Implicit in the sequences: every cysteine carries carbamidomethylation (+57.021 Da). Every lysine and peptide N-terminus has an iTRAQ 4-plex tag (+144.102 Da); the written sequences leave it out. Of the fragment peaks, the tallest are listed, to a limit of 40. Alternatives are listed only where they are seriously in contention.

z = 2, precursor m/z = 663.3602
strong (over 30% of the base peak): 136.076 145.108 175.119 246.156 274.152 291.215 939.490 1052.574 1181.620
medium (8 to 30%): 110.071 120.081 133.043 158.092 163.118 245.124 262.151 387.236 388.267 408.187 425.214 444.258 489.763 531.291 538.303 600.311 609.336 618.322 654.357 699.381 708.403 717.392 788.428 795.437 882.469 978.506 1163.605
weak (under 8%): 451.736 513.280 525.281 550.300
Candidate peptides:
1) ELGSSVALYSR	near certain
Modifications: only the fixed ones
Elemental formula: C55[13C]3H96N15[15N]O19
Precursor mass error: -3.8 ppm
Bonds covered: 10 of 10
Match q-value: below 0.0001
Protein match: Heat shock protein 75 kDa, mitochondrial (Trap1, Q9CQN1)
Protein positions: 360-370
Protein's organism: Mus musculus
Precursor neutral mass: 1324.706 Da
Peaks accounted for:
mz,ion
175.119,y1 +R
262.151,y2 +S
425.214,y3 +Y
538.303,y4 +L
609.336,y5 +A
708.403,y6 +V
795.437,y7 +S
882.469,y8 +S
939.490,y9 +G
1052.574,y10 +L
274.152,b1 +E
387.236,b2 +L
444.258,b3 +G
531.291,b4 +S
618.322,b5 +S
717.392,b6 +V
788.428,b7 +A
158.092,y1-17
245.124,y2-17
408.187,y3-17
513.280,b4-18
600.311,b5-18
699.381,b6-18
246.156,a1
654.357,parent-18^2+
136.076,imm(Y)
145.108,whole tag

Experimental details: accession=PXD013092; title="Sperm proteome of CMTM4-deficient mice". The sample was sourced from Mus musculus. Conditions of this sample: material: sperm; itraq mix: Cmtm4 knockout and wild type. The protease used was trypsin. The peptides were measured on Q Exactive.